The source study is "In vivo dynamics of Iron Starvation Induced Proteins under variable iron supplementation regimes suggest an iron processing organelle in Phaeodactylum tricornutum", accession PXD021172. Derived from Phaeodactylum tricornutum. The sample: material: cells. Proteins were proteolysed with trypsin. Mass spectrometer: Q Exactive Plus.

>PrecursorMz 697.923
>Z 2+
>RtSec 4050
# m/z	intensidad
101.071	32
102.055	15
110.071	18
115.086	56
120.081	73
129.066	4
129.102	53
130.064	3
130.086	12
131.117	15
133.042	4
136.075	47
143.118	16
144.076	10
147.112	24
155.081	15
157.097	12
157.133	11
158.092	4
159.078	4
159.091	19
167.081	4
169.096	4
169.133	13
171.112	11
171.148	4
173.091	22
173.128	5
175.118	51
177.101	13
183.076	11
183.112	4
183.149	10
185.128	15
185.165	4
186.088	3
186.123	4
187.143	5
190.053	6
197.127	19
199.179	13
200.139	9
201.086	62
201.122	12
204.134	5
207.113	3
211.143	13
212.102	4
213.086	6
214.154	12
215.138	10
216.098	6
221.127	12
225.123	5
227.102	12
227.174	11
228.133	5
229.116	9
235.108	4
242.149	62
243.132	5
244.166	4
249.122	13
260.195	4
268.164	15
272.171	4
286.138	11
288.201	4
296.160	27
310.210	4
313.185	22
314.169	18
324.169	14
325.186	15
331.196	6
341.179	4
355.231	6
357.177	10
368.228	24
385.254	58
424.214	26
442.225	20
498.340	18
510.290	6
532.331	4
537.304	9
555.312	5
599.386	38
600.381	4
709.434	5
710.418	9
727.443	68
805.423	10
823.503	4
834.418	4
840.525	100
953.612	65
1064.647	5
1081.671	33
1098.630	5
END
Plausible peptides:
#1 EALQILQTLPLR, probability 99%
PTMs: none
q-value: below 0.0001
Source protein: TPR-like protein (PTTT1_LOCUS2484, A0A8J9RZ11)
Organism: Phaeodactylum tricornutum
Measured neutral mass: 1393.831 Da
Order not fixed by the main ion series: E1-A2
Fragment annotation:
- Imm-Q, 101.071
- a1, 102.055
- AL-CO internal, 157.133
- y1-NH3, 158.092
- a2, 173.091
- y1, 175.118
- b2-H2O, 183.076
- LP-CO internal, 183.149
- AL internal, 185.128
- TL-CO internal, 187.143
- TL-H2O internal, 197.127
- IL-CO internal, 199.179
- b2, 201.086
- LP internal, 211.143
- LQ-CO internal, 214.154
- TL internal, 215.138
- IL internal, 227.174
- LQ internal, 242.149
- y2, 288.201
- b3-H2O, 296.160
- ALQ internal, 313.185
- b3, 314.169
- LQI internal, 355.231
- y3-NH3, 368.228
- y3, 385.254
- b4-H2O, 424.214
- b4, 442.225
- y4, 498.340
- y9-H2O^2+, 532.331
- b5-H2O, 537.304
- b5, 555.312
- y5, 599.386
- y6-H2O, 709.434
- y6-NH3, 710.418
- y6, 727.443
- y7-NH3, 823.503
- y7, 840.525
- y8, 953.612
- y9-NH3, 1064.647
- y9, 1081.671